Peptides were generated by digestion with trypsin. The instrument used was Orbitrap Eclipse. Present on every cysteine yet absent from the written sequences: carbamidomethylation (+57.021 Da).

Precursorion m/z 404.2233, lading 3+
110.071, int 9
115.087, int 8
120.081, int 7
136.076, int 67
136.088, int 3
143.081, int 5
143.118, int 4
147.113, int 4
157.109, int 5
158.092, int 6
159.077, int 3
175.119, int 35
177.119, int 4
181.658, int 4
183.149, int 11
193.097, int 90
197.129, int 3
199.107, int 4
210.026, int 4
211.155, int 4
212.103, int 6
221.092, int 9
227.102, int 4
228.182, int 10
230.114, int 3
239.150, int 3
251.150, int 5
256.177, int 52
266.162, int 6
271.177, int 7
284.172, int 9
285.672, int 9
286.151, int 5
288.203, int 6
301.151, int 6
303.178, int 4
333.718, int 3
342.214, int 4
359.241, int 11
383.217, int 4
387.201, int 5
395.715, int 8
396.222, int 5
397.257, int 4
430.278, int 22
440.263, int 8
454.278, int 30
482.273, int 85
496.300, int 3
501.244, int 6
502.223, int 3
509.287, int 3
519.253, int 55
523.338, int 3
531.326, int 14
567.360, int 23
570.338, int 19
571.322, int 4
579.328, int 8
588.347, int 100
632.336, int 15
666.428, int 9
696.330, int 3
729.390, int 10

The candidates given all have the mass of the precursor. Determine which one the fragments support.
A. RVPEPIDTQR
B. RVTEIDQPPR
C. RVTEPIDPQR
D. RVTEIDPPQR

A
Matched b and y fragment ions: 9 for A, 2 for B, 3 for C and 3 for D.

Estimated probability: 0.99
Matched peaks: b2-NH3²⁺ = 120.081, y1-H2O = 157.109, y1-NH3 = 158.092, y1 = 175.119, b3²⁺ = 177.119, a2 = 228.182, b2-NH3 = 239.150, b2 = 256.177, y2-NH3 = 286.151, y2 = 303.178, y3-NH3 = 387.201, a4 = 454.278, b4 = 482.273, y4-H2O = 501.244, y4-NH3 = 502.223, y4 = 519.253, b5 = 579.328, y5 = 632.336, y6 = 729.390
Probable second peptide in the scan: GYGTAALR (2+), giving b2 = 221.092, y2 = 288.203, y3 = 359.241, y4 = 430.278, y5 = 531.326, y6 = 588.347